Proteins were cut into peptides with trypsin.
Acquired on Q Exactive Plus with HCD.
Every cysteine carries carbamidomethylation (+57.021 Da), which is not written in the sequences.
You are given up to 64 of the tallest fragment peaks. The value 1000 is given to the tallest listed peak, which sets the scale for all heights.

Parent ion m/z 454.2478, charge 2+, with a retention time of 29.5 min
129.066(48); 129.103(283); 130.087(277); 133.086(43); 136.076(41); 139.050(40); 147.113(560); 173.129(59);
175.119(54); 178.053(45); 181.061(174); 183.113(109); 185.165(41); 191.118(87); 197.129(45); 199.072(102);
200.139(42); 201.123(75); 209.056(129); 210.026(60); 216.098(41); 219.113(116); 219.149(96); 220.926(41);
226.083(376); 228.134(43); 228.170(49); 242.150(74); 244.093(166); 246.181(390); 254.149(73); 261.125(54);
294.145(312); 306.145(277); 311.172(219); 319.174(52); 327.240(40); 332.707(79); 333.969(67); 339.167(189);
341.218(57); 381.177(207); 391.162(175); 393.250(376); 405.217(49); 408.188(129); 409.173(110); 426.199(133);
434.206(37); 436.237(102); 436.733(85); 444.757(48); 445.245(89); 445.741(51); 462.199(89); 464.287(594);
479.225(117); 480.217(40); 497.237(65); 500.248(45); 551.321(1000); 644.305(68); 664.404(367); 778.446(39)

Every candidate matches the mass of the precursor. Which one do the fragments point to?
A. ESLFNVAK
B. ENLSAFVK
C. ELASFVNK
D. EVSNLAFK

Choice B (ENLSAFVK). Matches (b and y ions) = 2 for A, 9 for B, 3 for C and 2 for D.

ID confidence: 99%
Explained peaks: 129.103 [y1-H2O]; 130.087 [y1-NH3]; 147.113 [y1]; 173.129 [internal LS-CO]; 183.113 [internal LS-H2O]; 191.118 [internal AF-CO]; 200.139 [internal NL-CO]; 201.123 [internal LS]; 216.098 [a2]; 219.113 [internal AF]; 226.083 [b2-H2O]; 228.134 [internal NL]; 228.170 [y2-H2O]; 244.093 [b2]; 246.181 [y2]; 306.145 [internal SAF]; 332.707 [y6^2+]; 339.167 [b3-H2O]; 393.250 [y3]; 405.217 [internal SAFV]; 426.199 [b4-H2O]; 445.245 [precursor-H2O^2+]; 464.287 [y4]; 497.237 [b5-H2O]; 551.321 [y5]; 644.305 [b6-H2O]; 664.404 [y6]; 778.446 [y7]